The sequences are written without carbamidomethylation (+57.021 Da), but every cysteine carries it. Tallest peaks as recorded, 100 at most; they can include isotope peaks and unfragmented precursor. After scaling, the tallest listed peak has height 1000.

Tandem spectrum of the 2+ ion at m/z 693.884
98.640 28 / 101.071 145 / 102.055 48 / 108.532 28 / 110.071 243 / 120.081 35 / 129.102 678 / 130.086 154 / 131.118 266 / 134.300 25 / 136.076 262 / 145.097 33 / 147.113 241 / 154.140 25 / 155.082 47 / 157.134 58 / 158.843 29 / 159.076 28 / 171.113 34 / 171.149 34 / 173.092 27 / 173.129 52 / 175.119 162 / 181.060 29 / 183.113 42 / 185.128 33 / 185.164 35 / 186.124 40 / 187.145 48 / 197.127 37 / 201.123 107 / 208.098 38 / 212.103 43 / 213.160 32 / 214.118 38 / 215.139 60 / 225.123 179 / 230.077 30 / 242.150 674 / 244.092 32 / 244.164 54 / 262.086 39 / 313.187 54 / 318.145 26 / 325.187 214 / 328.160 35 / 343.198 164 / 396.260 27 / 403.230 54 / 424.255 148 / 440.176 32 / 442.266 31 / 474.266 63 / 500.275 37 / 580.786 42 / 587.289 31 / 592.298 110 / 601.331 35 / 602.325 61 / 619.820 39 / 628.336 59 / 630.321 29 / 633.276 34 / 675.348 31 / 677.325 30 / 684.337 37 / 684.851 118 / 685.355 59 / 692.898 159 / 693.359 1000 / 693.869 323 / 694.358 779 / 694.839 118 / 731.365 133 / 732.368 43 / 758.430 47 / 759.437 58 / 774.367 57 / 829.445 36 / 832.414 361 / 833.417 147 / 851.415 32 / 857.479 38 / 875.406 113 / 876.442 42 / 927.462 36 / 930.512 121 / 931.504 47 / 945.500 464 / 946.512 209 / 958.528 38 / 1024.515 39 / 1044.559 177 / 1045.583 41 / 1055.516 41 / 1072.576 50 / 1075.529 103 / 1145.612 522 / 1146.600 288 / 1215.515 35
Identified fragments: 147.113 = y1 +K | 403.230 = y4 +NAA | 474.266 = y5 +A | 602.325 = y6 +Q | 731.365 = y7 +E | 832.414 = y8 +T | 945.500 = y9 +I | 1044.559 = y10 +V | 1145.612 = y11 +T | 242.150 = b2 +IQ | 343.198 = b3 +T | 442.266 = b4 +V | 129.102 = y1-H2O | 130.086 = y1-NH3 | 201.123 = y2-NH3 | 628.336 = y12-H2O^2+ | 225.123 = b2-NH3 | 325.187 = b3-H2O | 424.255 = b4-H2O | 185.164 = internal VI-CO | 187.145 = internal IT-CO | 197.127 = internal IT-H2O | 213.160 = internal VI | 215.139 = internal IT | 328.160 = internal ANAA | 101.071 = immonium Q | 102.055 = immonium E | 732.368 = y7 13C | 833.417 = y8 13C | 946.512 = y9 13C
Peptide candidates:
1) IQTVITEQANAAK: near certain
Modified residues: none
Monoisotopic mass: 1385.7514 Da
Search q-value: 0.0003
Residues the ladder does not order: I1-Q2, N10-A12

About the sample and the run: Enzyme used for proteolysis: trypsin.